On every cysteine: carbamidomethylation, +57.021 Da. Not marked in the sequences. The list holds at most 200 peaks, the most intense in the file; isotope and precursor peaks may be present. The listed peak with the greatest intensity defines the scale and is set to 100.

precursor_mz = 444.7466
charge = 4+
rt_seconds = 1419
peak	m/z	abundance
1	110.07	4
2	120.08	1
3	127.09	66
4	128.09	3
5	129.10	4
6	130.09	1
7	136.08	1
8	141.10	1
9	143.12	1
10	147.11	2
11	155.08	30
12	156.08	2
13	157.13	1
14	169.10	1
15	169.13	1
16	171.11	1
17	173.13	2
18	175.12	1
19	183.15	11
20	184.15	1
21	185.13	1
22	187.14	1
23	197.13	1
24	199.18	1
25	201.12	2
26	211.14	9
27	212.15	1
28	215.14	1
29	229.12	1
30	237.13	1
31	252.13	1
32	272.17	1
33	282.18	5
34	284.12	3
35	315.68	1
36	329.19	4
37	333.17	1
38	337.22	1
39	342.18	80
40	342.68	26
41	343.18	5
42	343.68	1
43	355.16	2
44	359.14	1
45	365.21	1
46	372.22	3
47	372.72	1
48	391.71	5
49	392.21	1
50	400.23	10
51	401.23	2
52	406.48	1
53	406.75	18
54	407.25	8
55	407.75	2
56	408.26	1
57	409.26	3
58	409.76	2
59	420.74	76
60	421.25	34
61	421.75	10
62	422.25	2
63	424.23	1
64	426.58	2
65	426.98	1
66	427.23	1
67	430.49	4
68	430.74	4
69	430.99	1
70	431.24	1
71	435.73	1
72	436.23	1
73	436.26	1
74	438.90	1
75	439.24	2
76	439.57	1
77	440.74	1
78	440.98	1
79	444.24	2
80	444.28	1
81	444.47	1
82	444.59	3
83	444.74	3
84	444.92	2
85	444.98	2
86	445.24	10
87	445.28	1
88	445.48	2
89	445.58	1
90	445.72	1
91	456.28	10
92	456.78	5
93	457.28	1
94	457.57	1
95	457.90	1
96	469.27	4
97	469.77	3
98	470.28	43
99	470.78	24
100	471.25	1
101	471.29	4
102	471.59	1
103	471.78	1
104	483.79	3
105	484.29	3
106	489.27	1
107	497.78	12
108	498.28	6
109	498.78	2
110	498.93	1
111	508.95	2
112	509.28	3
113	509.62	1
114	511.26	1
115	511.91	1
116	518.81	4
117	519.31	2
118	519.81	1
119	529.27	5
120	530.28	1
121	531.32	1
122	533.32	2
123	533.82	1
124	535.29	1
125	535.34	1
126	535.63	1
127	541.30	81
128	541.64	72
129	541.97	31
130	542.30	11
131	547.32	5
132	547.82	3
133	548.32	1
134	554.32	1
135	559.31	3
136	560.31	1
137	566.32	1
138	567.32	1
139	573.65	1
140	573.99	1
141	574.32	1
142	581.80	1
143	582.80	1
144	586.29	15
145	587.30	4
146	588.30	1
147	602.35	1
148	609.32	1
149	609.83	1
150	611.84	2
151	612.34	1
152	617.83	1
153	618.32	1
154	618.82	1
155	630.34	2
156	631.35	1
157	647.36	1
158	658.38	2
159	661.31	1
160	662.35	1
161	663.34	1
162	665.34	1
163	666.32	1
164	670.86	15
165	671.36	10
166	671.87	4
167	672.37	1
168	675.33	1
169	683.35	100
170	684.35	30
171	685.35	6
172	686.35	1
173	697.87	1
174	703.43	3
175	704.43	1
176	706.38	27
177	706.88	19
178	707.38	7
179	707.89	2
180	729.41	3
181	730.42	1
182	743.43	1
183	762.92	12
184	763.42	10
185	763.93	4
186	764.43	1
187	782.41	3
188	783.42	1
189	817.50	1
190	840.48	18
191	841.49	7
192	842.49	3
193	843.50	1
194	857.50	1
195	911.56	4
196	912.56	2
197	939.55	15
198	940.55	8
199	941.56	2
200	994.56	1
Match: GPPLAPRPAHVPGEAGPR [high]
PTMs: none | Molecular formula: C79H126N26O21 | Precursor error: -1.0 ppm | Matched intensity: 66% | Bond coverage: 14 of 17 | Observed mass: 1774.957 Da
Annotation: 175.12 [y1], 272.17 [y2], 329.19 [y3], 400.23 [y4], 529.27 [y5], 586.29 [y6], 683.35 [y7], 342.18 [y7++], 782.41 [y8], 391.71 [y8++], 670.86 [y13++], 706.38 [y14++], 471.25 [y14+++], 762.92 [y15++], 508.95 [y15+++], 541.30 [y16+++], 573.65 [y17+++], 430.49 [y17++++], 155.08 [b2], 252.13 [b3], 436.26 [b5], 857.50 [b9], 994.56 [b10], 497.78 [b10++], 547.32 [b11++], 511.26 [y5-H2O], 665.34 [y7-H2O], 666.32 [y7-NH3], 333.17 [y7-H2O++], 662.35 [y13-NH3++], 697.87 [y14-NH3++], 489.27 [b10-NH3++], 127.09 [a2], 408.26 [a5], 141.10 [internal AP-CO], 157.13 [internal LA-CO], 169.10 [internal AP], 169.13 [internal VP-CO], 183.15 [internal PL-CO], 185.13 [internal LA], 197.13 [internal VP], 211.14 [internal PL], 237.13 [internal HV], 282.18 [internal PLA], 284.12 [internal PGE], 355.16 [internal PGEA], 422.25 [internal APRP], 535.34 [internal PLAPR], 559.31 [internal PRPAH], 658.38 [internal PRPAHV], 110.07 [H immonium], 128.09 [a2 iso1], 156.08 [b2 iso1], 184.15 [internal PL-CO iso1], 212.15 [internal PL iso1], 342.68 [y7++ iso1], 343.18 [y7++ iso2], 343.68 [y7++ iso3], 392.21 [y8++ iso1], 401.23 [y4 iso1], 430.74 [y17++++ iso1], 430.99 [y17++++ iso2], 471.59 [y14+++ iso1], 498.28 [b10++ iso1], 498.78 [b10++ iso2], 509.28 [y15+++ iso1], 509.62 [y15+++ iso2], 530.28 [y5 iso1], 541.64 [y16+++ iso1], 541.97 [y16+++ iso2], 542.30 [y16+++ iso3], 547.82 [b11++ iso1], 548.32 [b11++ iso2], 573.99 [y17+++ iso1], 574.32 [y17+++ iso2], 587.30 [y6 iso1], 588.30 [y6 iso2], 671.36 [y13++ iso1], 671.87 [y13++ iso2], 672.37 [y13++ iso3], 684.35 [y7 iso1], 685.35 [y7 iso2], 686.35 [y7 iso3], 706.88 [y14++ iso1], 707.38 [y14++ iso2], 707.89 [y14++ iso3], 763.42 [y15++ iso1], 763.93 [y15++ iso2], 764.43 [y15++ iso3], 783.42 [y8 iso1]

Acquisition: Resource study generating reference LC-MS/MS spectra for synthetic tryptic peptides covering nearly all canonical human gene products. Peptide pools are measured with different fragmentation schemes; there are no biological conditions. The sample: run type: standard. Fragmentation mode: HCD. Sample: chemically synthesised peptides.